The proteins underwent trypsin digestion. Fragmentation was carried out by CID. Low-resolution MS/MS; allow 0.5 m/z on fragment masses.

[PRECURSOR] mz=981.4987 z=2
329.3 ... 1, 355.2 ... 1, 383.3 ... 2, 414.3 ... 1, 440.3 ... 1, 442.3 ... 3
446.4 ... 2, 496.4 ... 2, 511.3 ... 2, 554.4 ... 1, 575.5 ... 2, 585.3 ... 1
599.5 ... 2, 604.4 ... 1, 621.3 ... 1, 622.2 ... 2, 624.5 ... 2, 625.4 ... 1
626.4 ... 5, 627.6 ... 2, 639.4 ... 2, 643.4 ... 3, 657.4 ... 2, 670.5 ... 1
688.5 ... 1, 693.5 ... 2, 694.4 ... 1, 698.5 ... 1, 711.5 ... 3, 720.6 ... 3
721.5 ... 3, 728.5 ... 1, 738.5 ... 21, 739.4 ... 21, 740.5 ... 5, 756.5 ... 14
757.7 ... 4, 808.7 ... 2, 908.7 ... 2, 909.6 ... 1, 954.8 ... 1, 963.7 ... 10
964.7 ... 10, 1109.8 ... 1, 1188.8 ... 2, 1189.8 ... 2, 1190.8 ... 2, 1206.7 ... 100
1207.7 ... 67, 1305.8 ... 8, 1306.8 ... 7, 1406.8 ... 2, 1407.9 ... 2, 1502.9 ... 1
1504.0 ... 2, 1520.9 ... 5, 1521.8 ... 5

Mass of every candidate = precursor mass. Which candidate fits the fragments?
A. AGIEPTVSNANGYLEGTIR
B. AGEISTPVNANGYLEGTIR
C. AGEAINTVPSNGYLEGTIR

The answer is C.

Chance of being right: 0.99
Matched peaks: 1206.7 y11, 1207.7 y11 isotope, 739.4 b8-NH3, 738.5 b8-H2O, 756.5 b8, 1305.8 y12, 1306.8 y12 isotope, 740.5 b8-NH3 isotope, 1520.9 y14, 1521.8 y14 isotope, 757.7 b8 isotope, 442.3 b5, 1406.8 y13, 1189.8 y11-NH3, 1190.8 y11-NH3 isotope, 1407.9 y13 isotope, 688.5 y6